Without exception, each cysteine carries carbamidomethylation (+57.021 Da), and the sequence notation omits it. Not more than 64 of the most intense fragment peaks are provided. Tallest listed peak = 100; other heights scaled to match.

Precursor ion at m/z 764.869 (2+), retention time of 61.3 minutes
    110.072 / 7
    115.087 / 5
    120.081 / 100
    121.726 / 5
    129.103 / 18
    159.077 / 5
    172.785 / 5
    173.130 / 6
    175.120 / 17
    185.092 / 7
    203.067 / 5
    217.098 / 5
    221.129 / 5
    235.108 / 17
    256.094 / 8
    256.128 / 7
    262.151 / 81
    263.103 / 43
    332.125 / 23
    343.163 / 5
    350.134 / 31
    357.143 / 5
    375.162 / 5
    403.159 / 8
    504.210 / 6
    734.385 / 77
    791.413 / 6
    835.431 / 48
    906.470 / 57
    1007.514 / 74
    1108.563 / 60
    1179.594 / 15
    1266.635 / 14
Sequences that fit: {"FDSATTATPLFDSR": 0.99}
Modified residues: none
Chemical formula: C67H101N17O24
Calculated monoisotopic mass: 1527.7205 Da
Bond coverage: 9 of 13
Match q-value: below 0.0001
Observed mass: 1527.723 Da
Stretches of unproven order: F1-D2, P9-D12
Peak labels: 120.081 = immonium F | 159.077 = int(SA) | 175.120 = y(1) | 203.067 = int(DS) | 235.108 = a(2) | 262.151 = y(2) | 263.103 = b(2) | 332.125 = b(3)-H2O | 350.134 = b(3) | 403.159 = b(4)-H2O | 504.210 = b(5)-H2O | 734.385 = y(6) | 835.431 = y(7) | 906.470 = y(8) | 1007.514 = y(9) | 1108.563 = y(10) | 1179.594 = y(11) | 1266.635 = y(12)

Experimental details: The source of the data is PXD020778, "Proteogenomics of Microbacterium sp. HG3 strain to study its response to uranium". Sample source (organism): Microbacterium sp. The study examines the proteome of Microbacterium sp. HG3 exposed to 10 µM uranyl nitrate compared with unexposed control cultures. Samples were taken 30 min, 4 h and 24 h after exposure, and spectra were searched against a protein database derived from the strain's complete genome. Sample details: strain: HG3. Peptides were produced with trypsin as the protease. Instrument: Q Exactive HF.